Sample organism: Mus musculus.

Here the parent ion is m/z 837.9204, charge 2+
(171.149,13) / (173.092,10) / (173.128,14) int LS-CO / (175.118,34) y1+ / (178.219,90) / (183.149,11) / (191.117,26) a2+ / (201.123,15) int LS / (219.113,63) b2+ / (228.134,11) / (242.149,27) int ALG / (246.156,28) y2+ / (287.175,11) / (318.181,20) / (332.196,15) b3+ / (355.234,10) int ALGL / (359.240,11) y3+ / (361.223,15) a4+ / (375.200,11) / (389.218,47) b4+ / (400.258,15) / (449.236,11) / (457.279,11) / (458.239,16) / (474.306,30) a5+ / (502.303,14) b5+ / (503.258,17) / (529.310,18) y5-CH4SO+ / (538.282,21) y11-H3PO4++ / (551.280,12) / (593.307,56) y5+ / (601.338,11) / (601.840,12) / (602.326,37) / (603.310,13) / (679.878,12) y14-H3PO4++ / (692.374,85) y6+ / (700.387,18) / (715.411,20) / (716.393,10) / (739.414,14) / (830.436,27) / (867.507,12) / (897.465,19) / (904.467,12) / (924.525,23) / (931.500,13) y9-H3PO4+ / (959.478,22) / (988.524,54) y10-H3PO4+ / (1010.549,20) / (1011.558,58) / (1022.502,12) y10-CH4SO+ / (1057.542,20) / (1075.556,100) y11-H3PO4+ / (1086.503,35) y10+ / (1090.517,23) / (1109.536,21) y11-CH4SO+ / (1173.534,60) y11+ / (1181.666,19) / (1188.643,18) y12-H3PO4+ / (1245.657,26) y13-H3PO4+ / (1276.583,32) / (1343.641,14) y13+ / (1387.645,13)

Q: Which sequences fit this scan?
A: FALGLSGGS(ph)LVSM(ox)LAR, probability 99%

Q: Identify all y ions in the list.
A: y1, y2, y3, y5, y6, y10, y11 and y13.